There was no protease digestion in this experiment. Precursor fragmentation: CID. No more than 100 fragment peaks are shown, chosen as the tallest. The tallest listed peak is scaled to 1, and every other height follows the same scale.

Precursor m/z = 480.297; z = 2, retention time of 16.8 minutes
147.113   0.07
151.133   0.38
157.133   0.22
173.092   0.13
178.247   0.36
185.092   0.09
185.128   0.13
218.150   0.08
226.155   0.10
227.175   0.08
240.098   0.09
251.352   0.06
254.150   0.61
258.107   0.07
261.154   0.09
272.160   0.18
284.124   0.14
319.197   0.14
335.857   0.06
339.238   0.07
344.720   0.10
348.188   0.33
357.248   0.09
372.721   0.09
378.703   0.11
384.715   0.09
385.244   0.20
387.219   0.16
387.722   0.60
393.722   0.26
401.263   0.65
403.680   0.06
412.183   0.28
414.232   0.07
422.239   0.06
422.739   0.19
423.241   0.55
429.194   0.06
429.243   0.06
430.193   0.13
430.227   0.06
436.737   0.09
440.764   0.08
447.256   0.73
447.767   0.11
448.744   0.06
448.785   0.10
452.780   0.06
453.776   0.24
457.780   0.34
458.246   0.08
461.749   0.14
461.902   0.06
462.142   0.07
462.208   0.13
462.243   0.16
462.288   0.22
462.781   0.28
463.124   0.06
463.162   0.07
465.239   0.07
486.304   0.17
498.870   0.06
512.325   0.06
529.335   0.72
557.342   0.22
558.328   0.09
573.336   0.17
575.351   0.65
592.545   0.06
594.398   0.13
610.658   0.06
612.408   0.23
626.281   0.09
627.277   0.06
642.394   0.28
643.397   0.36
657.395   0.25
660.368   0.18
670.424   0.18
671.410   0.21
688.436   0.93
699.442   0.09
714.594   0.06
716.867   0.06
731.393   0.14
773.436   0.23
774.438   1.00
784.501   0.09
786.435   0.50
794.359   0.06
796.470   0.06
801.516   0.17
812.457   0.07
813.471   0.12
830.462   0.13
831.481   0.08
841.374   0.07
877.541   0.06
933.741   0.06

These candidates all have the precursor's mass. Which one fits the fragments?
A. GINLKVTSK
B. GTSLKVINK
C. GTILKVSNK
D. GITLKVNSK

Choice C, GTILKVSNK.

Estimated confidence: 0.99
Interpreted peaks:
y(6)	688.436
y(4)	447.256
y(7)^2+	401.263
y(5)	575.351
b(3)-H2O	254.150
y(3)	348.188
b(6)	612.408
y(5)-H2O	557.342
y(6)-NH3	671.410
b(4)	385.244
y(6)-H2O	670.424
b(3)	272.160
y(7)	801.516
b(6)-H2O	594.398
y(6)^2+	344.720
b(7)	699.442
a(4)	357.248
y(2)	261.154
y(5)-NH3	558.328
y(1)	147.113
y(4)-NH3	430.227
y(4)-H2O	429.243
Probable second peptide in the scan: ATEQPLTAK (2+), giving b(2) 173.092, y(2) 218.150, y(3) 319.197, b(4) 430.193, y(5) 529.335, y(6) 657.395, y(7) 786.435